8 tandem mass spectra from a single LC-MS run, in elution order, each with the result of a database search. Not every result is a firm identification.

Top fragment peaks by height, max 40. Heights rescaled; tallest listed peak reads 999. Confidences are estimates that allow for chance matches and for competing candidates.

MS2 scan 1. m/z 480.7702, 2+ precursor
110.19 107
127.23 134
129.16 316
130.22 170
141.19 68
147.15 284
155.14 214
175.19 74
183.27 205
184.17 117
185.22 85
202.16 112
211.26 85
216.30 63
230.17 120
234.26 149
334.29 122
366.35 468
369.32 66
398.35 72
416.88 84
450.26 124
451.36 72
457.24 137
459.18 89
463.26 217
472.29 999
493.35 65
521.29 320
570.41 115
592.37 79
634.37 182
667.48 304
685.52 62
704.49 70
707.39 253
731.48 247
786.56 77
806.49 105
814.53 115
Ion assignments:
m/z 147.15: y1+
m/z 234.26: y2+
m/z 493.35: y5+
m/z 592.37: y6+
m/z 707.39: y7+
m/z 806.49: y8+
m/z 155.14: b1+
m/z 369.32: b3+
m/z 814.53: b8+
m/z 129.16: y1-H2O+
m/z 216.30: y2-H2O+
m/z 450.26: b4-H2O+
m/z 127.23: a1+
m/z 786.56: a8+
Proposed sequence: [+26.0157]-KVDVTGTSK
Estimated probability: 90%

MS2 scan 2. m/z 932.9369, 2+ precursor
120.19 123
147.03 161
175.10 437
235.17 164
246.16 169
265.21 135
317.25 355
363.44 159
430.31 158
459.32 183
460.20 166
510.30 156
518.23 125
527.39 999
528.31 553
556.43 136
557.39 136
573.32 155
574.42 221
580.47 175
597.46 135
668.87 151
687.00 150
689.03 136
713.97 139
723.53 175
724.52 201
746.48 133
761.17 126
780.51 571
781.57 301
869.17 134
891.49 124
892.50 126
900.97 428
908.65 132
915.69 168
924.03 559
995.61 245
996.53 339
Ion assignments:
m/z 175.10: y1+
m/z 246.16: y2+
m/z 317.25: y3+
m/z 430.31: y4+
m/z 527.39: y5+
m/z 723.53: y7+
m/z 780.51: y8+
m/z 908.65: y9+
m/z 995.61: y10+
m/z 235.17: b2+
m/z 510.30: y5-NH3+
m/z 120.19: a1+
m/z 781.57: y8+ iso1
Proposed sequence: M[+15.9949]SQDNNYSQGPVPLAAR at M+1
Estimated probability: 99%

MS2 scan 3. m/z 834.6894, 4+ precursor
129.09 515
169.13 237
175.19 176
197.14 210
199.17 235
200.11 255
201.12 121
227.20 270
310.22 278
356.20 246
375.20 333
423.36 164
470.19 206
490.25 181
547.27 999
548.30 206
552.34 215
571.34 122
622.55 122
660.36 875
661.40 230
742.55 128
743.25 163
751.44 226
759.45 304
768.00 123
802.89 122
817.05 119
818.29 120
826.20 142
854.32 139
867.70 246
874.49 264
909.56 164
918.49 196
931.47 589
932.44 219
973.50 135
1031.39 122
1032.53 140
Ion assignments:
m/z 175.19: y1+
m/z 375.20: y3+
m/z 490.25: y4+
m/z 547.27: y5+
m/z 660.36: y6+
m/z 759.45: y7+
m/z 874.49: y8+
m/z 931.47: y9+
m/z 1032.53: y10+
m/z 200.11: b2+
m/z 622.55: b6+
m/z 751.44: b7+
m/z 867.70: b15++
m/z 918.49: b16++
m/z 1031.39: b18++
m/z 548.30: y5+ iso1
m/z 661.40: y6+ iso1
m/z 932.44: y9+ iso1
Proposed sequence: AKPVLLEPIMK[+57.0215]VEVETPEENTGDVIGDLSR
Estimated probability: 65%
Lower-ranked matches: something else, 35%

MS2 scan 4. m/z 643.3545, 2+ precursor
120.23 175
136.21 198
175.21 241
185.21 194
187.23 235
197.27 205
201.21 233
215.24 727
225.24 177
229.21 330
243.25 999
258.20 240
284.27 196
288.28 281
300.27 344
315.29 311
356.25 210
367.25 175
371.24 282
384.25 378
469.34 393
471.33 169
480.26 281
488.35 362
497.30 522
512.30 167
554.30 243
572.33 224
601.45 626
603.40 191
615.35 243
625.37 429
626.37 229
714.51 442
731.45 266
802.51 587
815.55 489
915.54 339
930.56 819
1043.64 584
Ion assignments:
m/z 175.21: y1+
m/z 288.28: y2+
m/z 488.35: y4+
m/z 601.45: y5+
m/z 714.51: y6+
m/z 815.55: y7+
m/z 930.56: y8+
m/z 1043.64: y9+
m/z 243.25: b2+
m/z 356.25: b3+
m/z 572.33: b5+
m/z 225.24: b2-H2O+
m/z 554.30: b5-H2O+
m/z 215.24: a2+
m/z 471.33: b4+ or y4-NH3+
Proposed sequence: [+42.0106]-AELDTLLAEIR
Estimated probability: 85%
Lower-ranked matches: something else, 15%

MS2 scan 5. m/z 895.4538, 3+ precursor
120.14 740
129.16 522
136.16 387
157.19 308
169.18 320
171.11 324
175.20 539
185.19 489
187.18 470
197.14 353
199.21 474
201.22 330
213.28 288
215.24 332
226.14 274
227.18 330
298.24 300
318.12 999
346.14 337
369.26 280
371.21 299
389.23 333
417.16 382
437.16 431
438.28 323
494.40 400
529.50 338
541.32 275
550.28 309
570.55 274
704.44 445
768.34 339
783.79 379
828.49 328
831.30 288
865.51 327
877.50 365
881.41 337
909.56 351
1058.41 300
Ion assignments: nothing assigned
Proposed sequence: no reliable match

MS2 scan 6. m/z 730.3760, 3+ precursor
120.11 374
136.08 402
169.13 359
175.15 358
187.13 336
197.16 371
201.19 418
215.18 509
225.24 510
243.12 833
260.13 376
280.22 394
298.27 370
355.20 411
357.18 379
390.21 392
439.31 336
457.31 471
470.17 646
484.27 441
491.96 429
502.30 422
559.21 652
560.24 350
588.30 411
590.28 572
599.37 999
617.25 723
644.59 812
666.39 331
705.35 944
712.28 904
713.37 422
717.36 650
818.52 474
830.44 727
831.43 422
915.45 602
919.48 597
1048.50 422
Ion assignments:
m/z 175.15: y1+
m/z 390.21: y3+
m/z 590.28: y5+
m/z 705.35: y6+
m/z 818.52: y7+
m/z 919.48: y8+
m/z 1048.50: y9+
m/z 243.12: b2+
m/z 457.31: b4+
m/z 915.45: b8+
m/z 215.18: a2+
Proposed sequence: [+42.0106]-VTITLDDDLLETLDSLSQR
Estimated probability: 85%
Lower-ranked matches: something else, 15%

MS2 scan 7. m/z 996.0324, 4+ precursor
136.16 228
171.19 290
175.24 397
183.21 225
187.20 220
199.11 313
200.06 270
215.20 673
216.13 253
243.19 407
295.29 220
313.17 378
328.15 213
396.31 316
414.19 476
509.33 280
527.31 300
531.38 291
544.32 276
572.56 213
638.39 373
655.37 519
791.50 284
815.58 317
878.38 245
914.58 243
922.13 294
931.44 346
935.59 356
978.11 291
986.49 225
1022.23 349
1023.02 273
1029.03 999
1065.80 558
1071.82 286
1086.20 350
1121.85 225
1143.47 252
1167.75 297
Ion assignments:
m/z 175.24: y1+
m/z 187.20: y3++
m/z 531.38: y5+
m/z 791.50: y7+
m/z 396.31: y7++
m/z 572.56: y10++
m/z 815.58: y14++
m/z 986.49: y17++
m/z 1022.23: y18++
m/z 1086.20: y19++
m/z 878.38: y22+++
m/z 1029.03: y26+++
m/z 1071.82: y27+++
m/z 243.19: b2+
m/z 638.39: b6-H2O+
m/z 215.20: a2+
m/z 1167.75: y20++ or b20-H2O++
m/z 136.16: imm Y
Proposed sequence: LEPTNTLQPILEK[+57.0215]LYQAQTLTQQESHQLFSAVVR
Estimated probability: 35%
Lower-ranked matches: something else, 65%

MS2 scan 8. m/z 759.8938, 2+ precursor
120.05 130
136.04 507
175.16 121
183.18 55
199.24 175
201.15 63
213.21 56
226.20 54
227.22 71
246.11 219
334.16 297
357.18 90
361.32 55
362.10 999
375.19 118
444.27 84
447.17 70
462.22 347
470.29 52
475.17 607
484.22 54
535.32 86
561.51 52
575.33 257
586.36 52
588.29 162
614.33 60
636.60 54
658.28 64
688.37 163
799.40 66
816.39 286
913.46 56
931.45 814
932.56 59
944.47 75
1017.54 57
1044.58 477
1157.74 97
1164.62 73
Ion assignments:
m/z 175.16: y1+
m/z 246.11: y2+
m/z 816.39: y8+
Proposed sequence: GVAMVLMDALEAAAR at M+1
Estimated probability: 30%
Lower-ranked matches: ETDEVGKGQIRMR, 5%; something else, 65%
Different peptides fit this precursor.

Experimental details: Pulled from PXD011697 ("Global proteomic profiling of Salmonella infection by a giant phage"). The study asks whether mass spectrometry can characterise the proteome of the giant Salmonella phage SPN3US during liquid infection of Salmonella Typhimurium. Cultures were infected with phage or mock-infected with buffer and sampled at several time points after infection. Whole-cell proteins were separated by SDS-PAGE and each lane was cut into slices for LC-MS/MS. Sample conditions: organism: Salmonella enterica serovar Typhimurium; material: cells; medium: M9CA medium with glucose. Proteins were digested with trypsin. Spectra from Orbitrap Fusion Lumos. Fragment masses are of low resolution, good to about 0.5 m/z.